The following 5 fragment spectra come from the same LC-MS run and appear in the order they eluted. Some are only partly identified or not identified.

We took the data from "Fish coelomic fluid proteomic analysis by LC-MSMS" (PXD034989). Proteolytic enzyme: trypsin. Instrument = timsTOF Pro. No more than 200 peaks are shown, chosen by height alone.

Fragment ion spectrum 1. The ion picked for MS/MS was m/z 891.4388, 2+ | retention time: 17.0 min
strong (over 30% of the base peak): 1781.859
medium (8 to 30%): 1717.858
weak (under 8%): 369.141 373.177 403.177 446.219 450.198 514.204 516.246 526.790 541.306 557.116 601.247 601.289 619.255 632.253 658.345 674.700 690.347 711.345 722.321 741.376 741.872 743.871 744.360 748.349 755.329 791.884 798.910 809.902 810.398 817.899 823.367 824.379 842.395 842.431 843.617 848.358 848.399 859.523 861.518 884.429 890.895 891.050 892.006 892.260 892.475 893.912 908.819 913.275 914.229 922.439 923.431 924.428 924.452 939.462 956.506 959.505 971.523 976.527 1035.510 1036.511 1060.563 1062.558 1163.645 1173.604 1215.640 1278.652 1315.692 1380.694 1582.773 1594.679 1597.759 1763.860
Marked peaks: 1781.859 = p+; 619.255 = b6+; 823.367 = y7+; 690.347 = y12++; 842.431 = b8-H2O+; 971.523 = y9-CH4SO+; 722.321 = y6+; 1035.510 = y9+; 1060.563 = b10+; 373.177 = y3-NH3+; 601.247 = b6-H2O+; 1278.652 = y11+; 959.505 = b9+; 1036.511 = y9+ 13C; 922.439 = y8+; 1315.692 = y12-CH4SO+; 403.177 = b4+
Candidate: VSDTTDKIVTGQM(ox)QSR, 60%

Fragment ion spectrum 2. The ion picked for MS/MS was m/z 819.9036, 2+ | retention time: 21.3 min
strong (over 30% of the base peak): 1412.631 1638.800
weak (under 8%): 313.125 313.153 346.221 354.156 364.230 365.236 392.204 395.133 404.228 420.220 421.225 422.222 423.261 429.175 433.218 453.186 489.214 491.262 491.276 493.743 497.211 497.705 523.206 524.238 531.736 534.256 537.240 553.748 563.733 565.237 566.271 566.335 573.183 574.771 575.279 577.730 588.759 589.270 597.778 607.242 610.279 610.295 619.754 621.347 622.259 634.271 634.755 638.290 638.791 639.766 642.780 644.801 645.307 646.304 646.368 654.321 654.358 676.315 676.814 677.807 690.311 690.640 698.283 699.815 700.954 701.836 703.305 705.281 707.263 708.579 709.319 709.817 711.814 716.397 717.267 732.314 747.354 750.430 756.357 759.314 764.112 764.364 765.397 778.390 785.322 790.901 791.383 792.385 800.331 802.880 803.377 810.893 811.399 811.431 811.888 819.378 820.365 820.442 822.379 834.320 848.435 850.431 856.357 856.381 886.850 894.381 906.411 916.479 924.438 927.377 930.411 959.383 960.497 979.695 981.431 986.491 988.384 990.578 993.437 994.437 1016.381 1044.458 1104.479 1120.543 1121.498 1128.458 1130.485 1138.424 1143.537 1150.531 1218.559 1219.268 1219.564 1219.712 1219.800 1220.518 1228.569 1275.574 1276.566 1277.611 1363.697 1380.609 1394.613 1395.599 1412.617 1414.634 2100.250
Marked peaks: 1638.800 = p+; 1412.631 = y12+; 810.893 = p-H2O++; 638.290 = y11++; 638.791 = y11++ 13C; 1394.613 = y12-H2O+; 791.383 = y6+; 1219.564 = b11+; 811.399 = p-H2O++ 13C; 1395.599 = y12-NH3+; 654.321 = y5+; 364.230 = b3+; 1275.574 = y11+; 1218.559 = y10+; 690.311 = b12++; 1121.498 = y9+; 848.435 = b8+; 566.271 = b10-NH3++; 610.295 = b11++; 420.220 = y3+; 491.262 = y4+; 565.237 = internal PQSDH; 574.771 = b10++; 993.437 = y8+; 994.437 = y8+ 13C; 346.221 = b3-H2O+; 646.368 = b6+; 1104.479 = y9-NH3+; 906.411 = y7+; 792.385 = y6+ 13C
Candidate: IIHGPQSDHYAC(cam)IK, 99%
Share of listed intensity explained: 61%
Source protein: Metalloproteinase inhibitor 2 (LOC109084694, A0A8C1KQ15)

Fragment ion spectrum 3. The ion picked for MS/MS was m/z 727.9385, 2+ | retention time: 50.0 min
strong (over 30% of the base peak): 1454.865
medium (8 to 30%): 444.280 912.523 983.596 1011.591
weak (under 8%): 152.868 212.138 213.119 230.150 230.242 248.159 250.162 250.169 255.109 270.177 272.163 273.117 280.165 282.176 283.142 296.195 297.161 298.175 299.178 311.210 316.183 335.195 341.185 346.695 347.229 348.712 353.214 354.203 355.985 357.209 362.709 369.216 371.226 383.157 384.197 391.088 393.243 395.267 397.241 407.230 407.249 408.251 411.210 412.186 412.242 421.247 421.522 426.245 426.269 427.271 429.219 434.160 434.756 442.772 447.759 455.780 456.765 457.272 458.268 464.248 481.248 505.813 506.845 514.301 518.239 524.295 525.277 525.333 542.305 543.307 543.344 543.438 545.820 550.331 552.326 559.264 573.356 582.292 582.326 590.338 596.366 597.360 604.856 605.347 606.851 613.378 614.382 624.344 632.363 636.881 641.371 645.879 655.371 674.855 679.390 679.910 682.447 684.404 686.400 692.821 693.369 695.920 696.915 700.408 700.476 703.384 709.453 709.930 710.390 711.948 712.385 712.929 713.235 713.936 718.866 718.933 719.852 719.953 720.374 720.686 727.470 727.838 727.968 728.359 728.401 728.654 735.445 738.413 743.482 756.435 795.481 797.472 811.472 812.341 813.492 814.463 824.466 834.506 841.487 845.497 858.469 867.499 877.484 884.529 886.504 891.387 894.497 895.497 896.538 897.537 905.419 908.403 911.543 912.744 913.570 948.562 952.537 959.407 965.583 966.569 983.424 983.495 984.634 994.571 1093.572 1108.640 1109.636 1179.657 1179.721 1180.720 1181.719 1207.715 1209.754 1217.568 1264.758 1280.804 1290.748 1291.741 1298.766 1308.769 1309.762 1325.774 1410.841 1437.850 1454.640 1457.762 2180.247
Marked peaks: 1454.865 = p+; 1011.591 = b10+; 444.280 = y4+; 983.596 = a10+; 912.523 = b9+; 710.390 = b7-H2O+; 456.765 = b9++; 1207.715 = b12+; 841.487 = b8+; 412.242 = b8-H2O++; 884.529 = a9+; 248.159 = y2+; 641.371 = b6+; 543.344 = y5+; 613.378 = a6+; 421.247 = b8++; 1108.640 = b11+; 813.492 = a8+; 614.382 = a6+ 13C; 426.269 = y4-H2O+; 1179.721 = a12+; 994.571 = b10-NH3+; 718.933 = p-H2O++; 824.466 = b8-NH3+; 298.175 = internal PVT; 347.229 = y3+; 427.271 = y4-H2O+ 13C; 1309.762 = b13+ 13C; 542.305 = b5+; 525.333 = y5-H2O+; 1308.769 = b13+; 913.570 = y9+; 299.178 = internal PVT 13C; 543.307 = b5+ 13C; 230.150 = y2-H2O+; 1181.719 = a12+ 13C2; 1180.720 = a12+ 13C; 645.879 = b13-H2O++; 624.344 = b6-NH3+; 280.165 = internal PVT-H2O; 397.241 = internal VPVT; 429.219 = b4+; 797.472 = y8-NH3+; 296.195 = internal VPV; 447.759 = b9-H2O++; 525.277 = b5-NH3+; 273.117 = internal GQS; 255.109 = internal GQS-H2O; 524.295 = b5-H2O+; 411.210 = b4-H2O+; 709.453 = y7-H2O+; 545.820 = b11-H2O++; 1298.766 = y13+; 1109.636 = b11+ 13C; 1291.741 = b13-NH3+; 597.360 = y6-NH3+; 896.538 = y9-NH3+; 1290.748 = b13-H2O+; 371.226 = internal VSLA
Candidate: RGQSLVSLAVPVTK, 90%
Share of listed intensity explained: 88%

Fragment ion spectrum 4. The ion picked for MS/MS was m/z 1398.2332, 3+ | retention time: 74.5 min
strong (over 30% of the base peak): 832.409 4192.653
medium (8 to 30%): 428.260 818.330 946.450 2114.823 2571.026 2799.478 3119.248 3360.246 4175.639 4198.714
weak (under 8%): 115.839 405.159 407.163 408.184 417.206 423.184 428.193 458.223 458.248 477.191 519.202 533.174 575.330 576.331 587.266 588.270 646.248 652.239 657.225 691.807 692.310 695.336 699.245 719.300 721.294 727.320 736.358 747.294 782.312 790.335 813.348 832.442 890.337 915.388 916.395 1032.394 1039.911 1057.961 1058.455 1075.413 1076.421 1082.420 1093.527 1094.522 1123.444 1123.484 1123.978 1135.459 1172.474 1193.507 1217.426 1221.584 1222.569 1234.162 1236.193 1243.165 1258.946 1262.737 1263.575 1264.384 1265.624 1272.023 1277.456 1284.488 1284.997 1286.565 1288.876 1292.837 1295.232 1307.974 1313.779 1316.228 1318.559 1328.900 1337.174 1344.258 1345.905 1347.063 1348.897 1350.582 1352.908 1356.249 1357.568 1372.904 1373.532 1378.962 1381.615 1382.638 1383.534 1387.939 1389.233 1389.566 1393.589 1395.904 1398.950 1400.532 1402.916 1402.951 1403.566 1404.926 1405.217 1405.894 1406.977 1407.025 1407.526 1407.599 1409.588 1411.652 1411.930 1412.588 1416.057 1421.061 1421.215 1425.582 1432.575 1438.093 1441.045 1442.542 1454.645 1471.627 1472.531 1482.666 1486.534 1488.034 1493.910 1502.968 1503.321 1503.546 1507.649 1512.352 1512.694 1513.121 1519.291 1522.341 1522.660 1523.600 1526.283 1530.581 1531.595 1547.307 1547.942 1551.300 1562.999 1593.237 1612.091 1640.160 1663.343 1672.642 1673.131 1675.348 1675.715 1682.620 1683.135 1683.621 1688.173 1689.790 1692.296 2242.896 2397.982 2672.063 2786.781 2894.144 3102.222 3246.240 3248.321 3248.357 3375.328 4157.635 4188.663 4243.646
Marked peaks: 4192.653 = p+; 832.409 = y7+; 428.260 = y4+; 818.330 = b8+; 2571.026 = y22+; 946.450 = y8+; 2114.823 = y17+; 575.330 = y5+; 2672.063 = y23+; 2242.896 = y18+; 576.331 = y5+ 13C; 3375.328 = y29+; 1076.421 = b10+ 13C; 1075.413 = b10+; 1688.173 = y29++; 1093.527 = y9+; 813.348 = y13++; 747.294 = b7+; 519.202 = internal FNPC(cam); 458.223 = b5+; 587.266 = b6+; 405.159 = internal PC(cam)F; 1221.584 = y10+; 1172.474 = b11+; 588.270 = b6+ 13C; 1094.522 = y9+ 13C; 915.388 = b9+; 916.395 = b9+ 13C; 1381.615 = y11+; 790.335 = a8+; 719.300 = a7+
Candidate: TAEGVEC(cam)APC(cam)PEGYTGDGVQC(cam)DDVDEC(cam)QFNPC(cam)FPGVR, 90%
Share of listed intensity explained: 52%

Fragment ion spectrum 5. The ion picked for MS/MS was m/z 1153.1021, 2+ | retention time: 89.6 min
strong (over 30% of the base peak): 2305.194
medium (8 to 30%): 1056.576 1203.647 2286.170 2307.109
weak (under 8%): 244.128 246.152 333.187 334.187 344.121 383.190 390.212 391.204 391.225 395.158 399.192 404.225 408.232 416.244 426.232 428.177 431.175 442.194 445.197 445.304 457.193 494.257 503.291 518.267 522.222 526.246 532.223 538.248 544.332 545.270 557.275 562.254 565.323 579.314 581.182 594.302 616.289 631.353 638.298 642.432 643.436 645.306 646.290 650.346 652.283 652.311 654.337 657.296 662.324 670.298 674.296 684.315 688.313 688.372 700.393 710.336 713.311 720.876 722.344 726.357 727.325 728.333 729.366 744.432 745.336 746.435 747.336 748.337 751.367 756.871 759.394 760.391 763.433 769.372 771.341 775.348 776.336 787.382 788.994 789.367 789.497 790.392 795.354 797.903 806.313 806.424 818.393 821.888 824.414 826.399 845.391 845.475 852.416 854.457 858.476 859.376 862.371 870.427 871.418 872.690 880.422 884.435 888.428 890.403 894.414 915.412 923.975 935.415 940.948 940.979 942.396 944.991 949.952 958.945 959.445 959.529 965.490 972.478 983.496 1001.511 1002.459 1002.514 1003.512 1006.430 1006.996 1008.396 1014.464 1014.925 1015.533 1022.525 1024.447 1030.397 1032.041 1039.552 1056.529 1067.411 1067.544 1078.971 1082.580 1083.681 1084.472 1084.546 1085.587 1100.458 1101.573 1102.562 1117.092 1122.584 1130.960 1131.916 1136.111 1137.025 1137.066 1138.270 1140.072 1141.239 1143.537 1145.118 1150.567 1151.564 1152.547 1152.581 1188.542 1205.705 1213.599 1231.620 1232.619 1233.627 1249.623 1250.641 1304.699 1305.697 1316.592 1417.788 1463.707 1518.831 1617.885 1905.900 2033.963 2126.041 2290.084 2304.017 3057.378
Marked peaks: 2305.194 = p+; 1056.576 = y10+; 1203.647 = y11+; 1102.562 = b11+; 787.382 = b8+; 983.496 = b10-H2O+; 1084.546 = b11-H2O+; 888.428 = b9+; 518.267 = y5+; 688.313 = b7+; 1001.511 = b10+; 631.353 = y6+; 1231.620 = b12-H2O+; 1304.699 = y12+; 769.372 = b8-H2O+; 1232.619 = b12-H2O+ 13C; 1002.514 = b10+ 13C; 1249.623 = b12+; 1518.831 = y14+; 1003.512 = b10+ 13C2; 1417.788 = y13+; 870.427 = b9-H2O+; 670.298 = b7-H2O+; 744.432 = y7+; 1039.552 = y10-NH3+; 1233.627 = b12-H2O+ 13C2; 333.187 = y3+; 1617.885 = y15+; 390.212 = y4+; 959.529 = y9+; 426.232 = b5-H2O+; 858.476 = y8+; 431.175 = internal SEDV; 244.128 = b3+; 700.393 = y13-H2O++; 246.152 = y2+
Candidate: GSVLSEDVTLTFPTNLIQGSAR, 90%
Share of listed intensity explained: 63%
Source protein: Alpha-2-macroglobulin-like (LOC109108327, A0A8C1N7A8)